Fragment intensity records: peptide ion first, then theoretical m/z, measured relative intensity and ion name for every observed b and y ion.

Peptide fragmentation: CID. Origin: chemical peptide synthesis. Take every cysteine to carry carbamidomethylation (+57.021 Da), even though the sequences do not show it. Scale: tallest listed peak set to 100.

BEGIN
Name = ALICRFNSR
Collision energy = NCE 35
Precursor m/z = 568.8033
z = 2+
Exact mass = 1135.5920
175.119  13 (y1+)
185.128  21 (b2+)
262.135  6 (y4++)
262.151  6 (y2+)
298.213  8 (b3+)
340.185  7 (y5++)
376.194  14 (y3+)
381.210  1 (b6++)
438.231  7 (b7++)
458.243  7 (b4+)
476.743  49 (y7++)
481.747  5 (b8++)
523.262  100 (y4+)
533.285  37 (y8++)
614.344  20 (b5+)
679.363  10 (y5+)
761.413  14 (b6+)
839.394  4 (y6+)
875.456  20 (b7+)
952.478  7 (y7+)
962.488  22 (b8+)
END

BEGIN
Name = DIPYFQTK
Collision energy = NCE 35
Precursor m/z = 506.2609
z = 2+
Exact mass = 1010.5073
147.113  1 (y1+)
229.118  9 (b2+)
248.160  1 (y2+)
262.147  1 (y4++)
326.171  1 (b3+)
376.219  1 (y3+)
392.205  100 (y6++)
448.747  1 (y7++)
489.234  2 (b4+)
523.287  1 (y4+)
636.303  1 (b5+)
686.351  1 (y5+)
764.361  1 (b6+)
783.404  39 (y6+)
865.409  1 (b7+)
END

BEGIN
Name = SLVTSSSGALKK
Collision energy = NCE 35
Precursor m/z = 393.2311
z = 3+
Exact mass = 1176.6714
138.108  1 (y2++)
147.113  1 (y1+)
194.650  1 (y3++)
201.123  11 (b2+)
230.168  1 (y4++)
258.679  1 (y5++)
275.208  1 (y2+)
300.192  2 (b3+)
302.195  1 (y6++)
345.711  1 (y7++)
388.292  1 (y3+)
401.239  1 (b4+)
439.751  12 (y9++)
459.329  1 (y4+)
489.285  100 (y10++)
516.290  1 (b11++)
516.350  1 (y5+)
545.827  1 (y11++)
575.304  1 (b6+)
603.382  1 (y6+)
662.336  1 (b7+)
690.414  1 (y7+)
719.357  1 (b8+)
777.446  1 (y8+)
790.394  1 (b9+)
878.494  1 (y9+)
903.478  1 (b10+)
END

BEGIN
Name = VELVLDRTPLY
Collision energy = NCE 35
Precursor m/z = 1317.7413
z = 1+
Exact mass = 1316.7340
392.218  1 (y3+)
441.271  2 (b4+)
493.266  2 (y4+)
554.355  2 (b5+)
649.367  70 (y5+)
669.382  2 (b6+)
764.394  3 (y6+)
825.483  34 (b7+)
877.478  3 (y7+)
926.531  19 (b8+)
976.546  3 (y8+)
1023.583  2 (b9+)
1089.630  100 (y9+)
1136.667  22 (b10+)
1218.673  1 (y10+)
END

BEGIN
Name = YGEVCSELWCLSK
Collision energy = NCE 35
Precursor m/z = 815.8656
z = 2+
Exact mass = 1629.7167
234.145  1 (y2+)
347.229  6 (y3+)
350.135  17 (b3+)
449.203  16 (b4+)
507.260  49 (y4+)
591.768  5 (y9++)
609.234  10 (b5+)
641.302  5 (y10++)
693.339  52 (y5+)
696.266  4 (b6+)
705.823  3 (y11++)
734.334  4 (y12++)
806.423  38 (y6+)
825.308  2 (b7+)
935.466  18 (y7+)
938.392  19 (b8+)
1022.498  56 (y8+)
1124.472  24 (b9+)
1182.528  100 (y9+)
1281.597  33 (y10+)
1284.502  7 (b10+)
1397.586  9 (b11+)
1410.639  2 (y11+)
1467.661  3 (y12+)
1484.618  6 (b12+)
END

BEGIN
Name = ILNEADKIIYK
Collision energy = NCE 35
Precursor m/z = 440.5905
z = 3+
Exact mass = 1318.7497
147.113  1 (y1+)
212.134  1 (y3++)
227.175  9 (b2+)
268.676  1 (y4++)
310.176  2 (y2+)
332.723  2 (y5++)
341.218  1 (b3+)
390.237  1 (y6++)
392.714  1 (b7++)
423.260  3 (y3+)
425.755  5 (y7++)
449.256  1 (b8++)
470.261  1 (b4+)
490.277  3 (y8++)
505.798  1 (b9++)
536.344  1 (y4+)
541.298  1 (b5+)
547.298  69 (y9++)
587.329  1 (b10++)
603.840  100 (y10++)
656.325  1 (b6+)
664.439  1 (y5+)
779.466  1 (y6+)
784.420  1 (b7+)
850.503  1 (y7+)
897.504  1 (b8+)
979.546  1 (y8+)
1010.588  1 (b9+)
1093.589  1 (y9+)
END